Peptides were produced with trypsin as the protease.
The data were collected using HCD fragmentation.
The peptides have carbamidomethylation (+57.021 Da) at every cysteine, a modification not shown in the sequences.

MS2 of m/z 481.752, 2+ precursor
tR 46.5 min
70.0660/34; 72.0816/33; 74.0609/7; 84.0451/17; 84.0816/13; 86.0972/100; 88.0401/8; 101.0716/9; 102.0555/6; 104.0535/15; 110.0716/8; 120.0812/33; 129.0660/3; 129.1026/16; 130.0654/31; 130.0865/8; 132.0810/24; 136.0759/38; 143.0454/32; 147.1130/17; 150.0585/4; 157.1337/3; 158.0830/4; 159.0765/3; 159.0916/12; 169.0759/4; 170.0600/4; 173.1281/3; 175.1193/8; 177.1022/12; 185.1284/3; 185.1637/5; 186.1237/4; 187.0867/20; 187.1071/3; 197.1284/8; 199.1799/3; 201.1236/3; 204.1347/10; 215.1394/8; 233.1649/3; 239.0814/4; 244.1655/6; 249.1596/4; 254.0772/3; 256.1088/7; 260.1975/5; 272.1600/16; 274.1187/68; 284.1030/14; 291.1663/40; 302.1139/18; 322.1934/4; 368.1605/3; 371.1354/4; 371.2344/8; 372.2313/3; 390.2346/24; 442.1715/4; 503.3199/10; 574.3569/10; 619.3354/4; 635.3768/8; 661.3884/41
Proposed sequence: DWSAIVSGK (high)
Modifications: none | Chemical formula: C43H67N11O14 | Monoisotopic mass: 961.4869 Da | Matched intensity: 55% | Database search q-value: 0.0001 | Precursor neutral mass: 961.489 Da
Peaks accounted for: 72.0816 [imm. V], 84.0816 [imm. K-NH3], 86.0972 [imm. L/I], 88.0401 [a1], 129.1026 [y1-H2O], 130.0865 [y1-NH3], 147.1130 [y1], 157.1337 [int. AI-CO], 159.0765 [int. SA], 159.0916 [imm. W], 185.1284 [int. AI], 186.1237 [y2-H2O], 187.1071 [y2-NH3], 204.1347 [y2], 272.1600 [int. SAI], 274.1187 [a2], 284.1030 [b2-H2O], 291.1663 [y3], 302.1139 [b2], 322.1934 [y7-H2O^2], 371.1354 [b3-H2O], 390.2346 [y4], 442.1715 [b4-H2O], 503.3199 [y5], 574.3569 [y6], 661.3884 [y7]